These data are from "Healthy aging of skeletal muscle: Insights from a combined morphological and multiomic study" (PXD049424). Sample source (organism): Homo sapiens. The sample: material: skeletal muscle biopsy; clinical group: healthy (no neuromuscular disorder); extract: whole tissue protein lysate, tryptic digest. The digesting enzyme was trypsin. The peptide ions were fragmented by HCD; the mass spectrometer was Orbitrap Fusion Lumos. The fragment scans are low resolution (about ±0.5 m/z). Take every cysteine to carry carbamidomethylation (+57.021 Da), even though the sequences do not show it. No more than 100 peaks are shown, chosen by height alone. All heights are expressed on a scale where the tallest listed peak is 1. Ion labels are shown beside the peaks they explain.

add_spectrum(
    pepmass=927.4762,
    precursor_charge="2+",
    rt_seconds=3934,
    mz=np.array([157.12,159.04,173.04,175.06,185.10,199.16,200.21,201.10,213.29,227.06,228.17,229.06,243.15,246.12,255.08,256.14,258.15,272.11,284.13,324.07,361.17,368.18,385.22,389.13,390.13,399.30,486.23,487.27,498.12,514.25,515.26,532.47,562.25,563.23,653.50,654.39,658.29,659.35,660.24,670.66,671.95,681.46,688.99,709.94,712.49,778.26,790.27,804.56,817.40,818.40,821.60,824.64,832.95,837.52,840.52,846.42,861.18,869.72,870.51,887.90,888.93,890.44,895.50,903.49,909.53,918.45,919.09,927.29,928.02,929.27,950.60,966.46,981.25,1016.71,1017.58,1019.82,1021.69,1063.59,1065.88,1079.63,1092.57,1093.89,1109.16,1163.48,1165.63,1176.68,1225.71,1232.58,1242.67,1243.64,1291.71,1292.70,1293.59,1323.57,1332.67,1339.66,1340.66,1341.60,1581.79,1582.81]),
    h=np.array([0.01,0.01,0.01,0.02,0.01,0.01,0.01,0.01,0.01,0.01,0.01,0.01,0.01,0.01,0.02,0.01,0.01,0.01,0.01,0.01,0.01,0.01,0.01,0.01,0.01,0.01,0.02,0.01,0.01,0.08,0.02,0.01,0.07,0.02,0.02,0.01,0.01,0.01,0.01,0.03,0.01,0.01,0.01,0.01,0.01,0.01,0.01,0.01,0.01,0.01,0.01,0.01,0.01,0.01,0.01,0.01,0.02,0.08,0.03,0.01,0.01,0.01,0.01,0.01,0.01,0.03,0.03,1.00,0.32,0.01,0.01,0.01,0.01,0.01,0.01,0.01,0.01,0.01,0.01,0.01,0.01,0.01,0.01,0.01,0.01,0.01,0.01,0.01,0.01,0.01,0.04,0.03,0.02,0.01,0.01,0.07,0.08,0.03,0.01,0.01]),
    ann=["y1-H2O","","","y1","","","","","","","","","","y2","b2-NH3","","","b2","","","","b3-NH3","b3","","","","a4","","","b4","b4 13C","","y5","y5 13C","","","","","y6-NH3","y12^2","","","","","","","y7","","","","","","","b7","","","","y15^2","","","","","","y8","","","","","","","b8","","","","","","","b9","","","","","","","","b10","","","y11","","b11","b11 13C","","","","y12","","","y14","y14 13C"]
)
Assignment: DRLEPPELILDANMAR with an M+1 precursor (weak)
Precursor neutral mass: 1852.938 Da (M+1 peak)